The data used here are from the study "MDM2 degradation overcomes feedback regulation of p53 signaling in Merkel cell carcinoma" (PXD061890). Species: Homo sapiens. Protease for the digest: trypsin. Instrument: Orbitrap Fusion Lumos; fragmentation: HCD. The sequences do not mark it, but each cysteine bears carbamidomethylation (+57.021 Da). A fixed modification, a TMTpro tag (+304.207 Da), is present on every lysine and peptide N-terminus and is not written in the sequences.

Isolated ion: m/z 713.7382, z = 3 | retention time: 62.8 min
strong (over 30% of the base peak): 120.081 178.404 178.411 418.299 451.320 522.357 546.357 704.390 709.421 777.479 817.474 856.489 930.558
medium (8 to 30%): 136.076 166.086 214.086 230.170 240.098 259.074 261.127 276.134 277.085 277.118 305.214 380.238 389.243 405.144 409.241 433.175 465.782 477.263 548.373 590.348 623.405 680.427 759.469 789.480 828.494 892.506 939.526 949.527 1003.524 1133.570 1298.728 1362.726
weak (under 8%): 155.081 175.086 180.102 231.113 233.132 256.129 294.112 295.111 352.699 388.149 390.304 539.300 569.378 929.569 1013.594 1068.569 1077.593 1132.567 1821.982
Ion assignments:
| m/z | ion |
|---|---|
| 451.320 | y1 +K |
| 522.357 | y2 +A |
| 623.405 | y3 +T |
| 680.427 | y4 +G |
| 777.479 | y5 +P |
| 389.243 | y5²⁺ |
| 892.506 | y6 +D |
| 949.527 | y7 +G |
| 477.263 | b2 +GD |
| 590.348 | b3 +I |
| 704.390 | b4 +N |
| 817.474 | b5 +L |
| 930.558 | b6 +L |
| 1077.593 | b7 +M[Oxidation] |
| 1362.726 | b10 +LGD |
| 759.469 | y5-H2O |
| 380.238 | y5-H2O²⁺ |
| 1013.594 | b7-CH4SO |
| 1298.728 | b10-CH4SO |
| 789.480 | a5 |
| 155.081 | internal PG |
| 233.132 | internal LM[Oxidation]-CO |
| 256.129 | internal PGT |
| 261.127 | internal LM[Oxidation] |
| 433.175 | internal M[Oxidation]LGD |
| 305.214 | intact tag |
Hits: {"GDINLLM[Oxidation]LGDPGTAK": "99%"}
Mods: oxidation on M7; Chemical formula: C81[13C]14H161N19[15N]4O29S; Theoretical neutral mass: 2138.1902 Da; Matched intensity: 48%; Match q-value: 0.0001; Protein match: DNA replication licensing factor MCM5 (MCM5, P33992); Residues: 373-387; Observed mass: 2138.193 Da